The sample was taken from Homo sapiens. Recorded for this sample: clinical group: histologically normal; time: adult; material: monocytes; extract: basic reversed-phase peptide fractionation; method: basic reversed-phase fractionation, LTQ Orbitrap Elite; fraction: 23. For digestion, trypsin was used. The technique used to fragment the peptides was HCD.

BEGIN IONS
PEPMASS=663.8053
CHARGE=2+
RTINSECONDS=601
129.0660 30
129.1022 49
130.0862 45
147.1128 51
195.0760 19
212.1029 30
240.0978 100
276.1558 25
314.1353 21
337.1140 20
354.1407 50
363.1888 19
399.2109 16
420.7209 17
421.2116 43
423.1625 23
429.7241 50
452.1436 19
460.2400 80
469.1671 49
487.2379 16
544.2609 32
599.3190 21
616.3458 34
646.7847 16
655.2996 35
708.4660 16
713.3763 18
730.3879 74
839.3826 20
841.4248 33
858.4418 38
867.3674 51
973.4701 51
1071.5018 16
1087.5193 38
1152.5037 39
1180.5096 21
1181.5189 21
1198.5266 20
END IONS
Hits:
* (pyro)-QQNDQNRPSEK (prob. 99%)
PTMs: cyclisation to pyroglutamate on the N-terminus | Chemical formula: C52H83N19O22 | Precursor error: +0.0 ppm | Share of listed intensity explained: 87% | Protein: Nuclear speckle splicing regulatory protein 1 (NSRP1, Q9H0G5) | Residues: 397-407 | Neutral mass: 1325.596 Da | Order taken from the database: Q1-Q2
Peak annotations:
129.1022	y1-H2O
130.0862	y1-NH3
147.1128	y1
212.1029	a2
240.0978	b2
276.1558	y2
314.1353	internal-PSE
337.1140	b3-NH3
354.1407	b3
363.1888	y3
399.2109	internal-QNR
420.7209	y7-H2O++
421.2116	y7-NH3++
429.7241	y7++
452.1436	b4-NH3
460.2400	y4
469.1671	b4
487.2379	y8++
544.2609	y9++
599.3190	y5-NH3
616.3458	y5
655.2996	precursor-NH3++
730.3879	y6
841.4248	y7-NH3
858.4418	y7
867.3674	b7
973.4701	y8
1087.5193	y9
1152.5037	a10
1180.5096	b10
1181.5189	b10 13C